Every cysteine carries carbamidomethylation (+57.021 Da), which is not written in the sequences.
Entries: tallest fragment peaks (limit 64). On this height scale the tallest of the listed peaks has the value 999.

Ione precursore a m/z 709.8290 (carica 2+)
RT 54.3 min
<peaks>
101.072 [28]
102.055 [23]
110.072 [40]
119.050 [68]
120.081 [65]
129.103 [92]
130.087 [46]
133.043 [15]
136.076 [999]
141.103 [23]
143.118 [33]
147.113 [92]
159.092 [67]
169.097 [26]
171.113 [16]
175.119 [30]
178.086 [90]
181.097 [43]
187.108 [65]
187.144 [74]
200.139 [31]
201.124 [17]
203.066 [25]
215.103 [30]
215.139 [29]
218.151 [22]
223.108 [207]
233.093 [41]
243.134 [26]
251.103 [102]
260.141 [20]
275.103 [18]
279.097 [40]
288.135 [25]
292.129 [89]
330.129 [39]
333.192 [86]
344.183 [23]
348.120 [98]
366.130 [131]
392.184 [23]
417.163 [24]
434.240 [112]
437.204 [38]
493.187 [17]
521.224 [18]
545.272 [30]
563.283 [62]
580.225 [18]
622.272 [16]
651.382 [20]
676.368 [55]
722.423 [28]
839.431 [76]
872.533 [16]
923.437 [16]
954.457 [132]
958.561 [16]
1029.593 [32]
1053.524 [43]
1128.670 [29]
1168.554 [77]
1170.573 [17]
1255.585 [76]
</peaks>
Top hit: YSDVDYLETWK [99%]
PTMs: none
Formula: C66H91N13O22
Precursor mass error: +2.3 ppm
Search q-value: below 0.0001
Observed mass: 1417.643 Da
Residues whose order the peaks leave open: none
Interpreted peaks: imm. E 102.055; y1-18 129.103; y1-17 130.087; imm. Y 136.076; y1 147.113; imm. W 159.092; internal-DV-28 187.108; internal-SD 203.066; internal-DV 215.103; internal-LE-28 215.139; a2 223.108; b2-18 233.093; internal-LE 243.134; b2 251.103; internal-TW-28 260.141; internal-DY 279.097; internal-TW 288.135; internal-DVD 330.129; y2 333.192; internal-LET 344.183; b3-18 348.120; b3 366.130; internal-DYL 392.184; internal-SDVD 417.163; y3 434.240; internal-DYLE 521.224; y4-18 545.272; y4 563.283; b5 580.225; y5 676.368; y6 839.431; y7 954.457; y8 1053.524; y9 1168.554; y10 1255.585

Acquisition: The runs appear to be proteomic (1 µg total) injections of what may be sand samples, possibly extracted with acetic acid. They fall into two groups (e1 and e2) with three runs each. The digestion used trypsin. Method used for fragmentation: HCD.